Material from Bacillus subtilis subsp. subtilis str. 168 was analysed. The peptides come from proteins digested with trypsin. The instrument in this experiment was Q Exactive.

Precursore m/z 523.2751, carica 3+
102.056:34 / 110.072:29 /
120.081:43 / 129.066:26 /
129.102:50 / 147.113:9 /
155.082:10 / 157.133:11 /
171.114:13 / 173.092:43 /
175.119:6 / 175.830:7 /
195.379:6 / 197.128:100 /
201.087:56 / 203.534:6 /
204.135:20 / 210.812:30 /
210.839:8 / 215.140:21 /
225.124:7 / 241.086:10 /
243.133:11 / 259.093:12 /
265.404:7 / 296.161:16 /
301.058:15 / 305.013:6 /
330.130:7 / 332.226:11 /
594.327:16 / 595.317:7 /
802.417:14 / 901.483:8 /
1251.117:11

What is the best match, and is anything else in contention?
[-17.0265]-QIAEEIVAHFDKGK, probability 0.99

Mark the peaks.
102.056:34 imm. E / 110.072:29 imm. H /
120.081:43 imm. F / 129.066:26 n/a /
129.102:50 y1-H2O / 147.113:9 y1 /
155.082:10 n/a / 157.133:11 n/a /
171.114:13 n/a / 173.092:43 n/a /
175.119:6 n/a / 175.830:7 n/a /
195.379:6 n/a / 197.128:100 a2 /
201.087:56 n/a / 203.534:6 n/a /
204.135:20 y2 / 210.812:30 n/a /
210.839:8 n/a / 215.140:21 n/a /
225.124:7 b2 / 241.086:10 n/a /
243.133:11 n/a / 259.093:12 n/a /
265.404:7 n/a / 296.161:16 b3 /
301.058:15 n/a / 305.013:6 n/a /
330.130:7 internal AEE / 332.226:11 y3 /
594.327:16 y5 / 595.317:7 n/a /
802.417:14 y7 / 901.483:8 y8 /
1251.117:11 n/a

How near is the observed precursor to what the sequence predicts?
The mass error is -0.5 ppm, as the calculated m/z is 523.2753.